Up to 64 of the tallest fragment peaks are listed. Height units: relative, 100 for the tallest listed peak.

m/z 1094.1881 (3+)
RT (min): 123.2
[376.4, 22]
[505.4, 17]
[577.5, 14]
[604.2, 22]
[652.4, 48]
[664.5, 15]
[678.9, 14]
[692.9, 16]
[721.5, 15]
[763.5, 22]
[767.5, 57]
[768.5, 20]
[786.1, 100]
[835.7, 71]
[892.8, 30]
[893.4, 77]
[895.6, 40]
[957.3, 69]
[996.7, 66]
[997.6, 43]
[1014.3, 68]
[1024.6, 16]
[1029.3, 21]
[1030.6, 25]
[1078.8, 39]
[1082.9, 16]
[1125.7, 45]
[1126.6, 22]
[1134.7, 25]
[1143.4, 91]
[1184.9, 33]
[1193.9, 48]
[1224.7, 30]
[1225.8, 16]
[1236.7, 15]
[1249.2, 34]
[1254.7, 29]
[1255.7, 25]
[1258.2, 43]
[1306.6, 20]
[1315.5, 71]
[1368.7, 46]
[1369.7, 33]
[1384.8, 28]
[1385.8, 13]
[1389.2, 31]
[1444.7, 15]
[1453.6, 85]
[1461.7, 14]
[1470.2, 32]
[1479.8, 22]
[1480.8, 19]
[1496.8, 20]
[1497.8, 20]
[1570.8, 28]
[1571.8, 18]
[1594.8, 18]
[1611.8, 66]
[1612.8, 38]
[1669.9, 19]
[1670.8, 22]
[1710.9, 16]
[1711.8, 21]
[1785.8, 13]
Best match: (+229.16)-LPHSVTC(+57.02)SLC(+57.02)GEVDQNEETQDFEK(+229.16)
Estimated confidence: 0.99
Close rivals: none
PTMs: a TMT 6/10/11-plex tag on the N-terminus, carbamidomethylation on C7, carbamidomethylation on C10 and a TMT 6/10/11-plex tag on K24
Monoisotopic mass: 3279.5430 Da
From protein: Lysine-specific demethylase 2A (KDM2A, Q9Y2K7)
Observed mass: 3279.542 Da
Labelled peaks: 786.1: b12 2+, 1143.4: b18 2+, 1453.6: b23 2+, 893.4: b14 2+, 835.7: b13 2+, 1315.5: b21 2+, 957.3: b15 2+, 1014.3: b16 2+, 1611.8: y11, 996.7: y6, 767.5: y4, 652.4: y3, 1193.9: b19 2+, 1368.7: y9, 1125.7: y7, 997.6: y6 M+1, 895.6: y5, 1078.8: b17 2+, 1612.8: y11 M+1, 1369.7: y9 M+1, 1224.7: b9, 1254.7: y8, 1384.8: b10, 1570.8: b12, 1255.7: y8 M+1, 376.4: y1, 763.5: b5, 1479.8: y10-NH3, 1126.6: y7 M+1, 1670.8: b13 M+1, 1029.3: y15 2+, 1711.8: y12 M+1, 1497.8: y10 M+1, 768.5: y4 M+1, 1496.8: y10, 1480.8: y10-NH3 M+1, 1669.9: b13, 1571.8: b12 M+1, 1594.8: y11-NH3, 505.4: y2, 1225.8: b9 M+1, 1710.9: y12, 1024.6: b7, 692.9: b10 2+, 1236.7: y8-H2O, 721.5: b11 2+, 664.5: b4, 577.5: b3, 1385.8: b10 M+1

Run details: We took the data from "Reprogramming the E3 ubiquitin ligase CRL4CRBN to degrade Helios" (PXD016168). Organism of origin: Homo sapiens. Conditions of this sample: run type: fraction series; strain: Jurkat; material: cells; health: T-cell acute lymphoblastic leukemia cell line; time: 4 hours; tmt channels: vehicle (DMSO) x3, ALV1 1 µM, ALV2 1 µM; fraction: 19. The enzyme used for digestion was trypsin. The measurements used Orbitrap Fusion Lumos as the mass spectrometer and CID for fragmentation. MS2 resolution: low (0.5 m/z tolerance).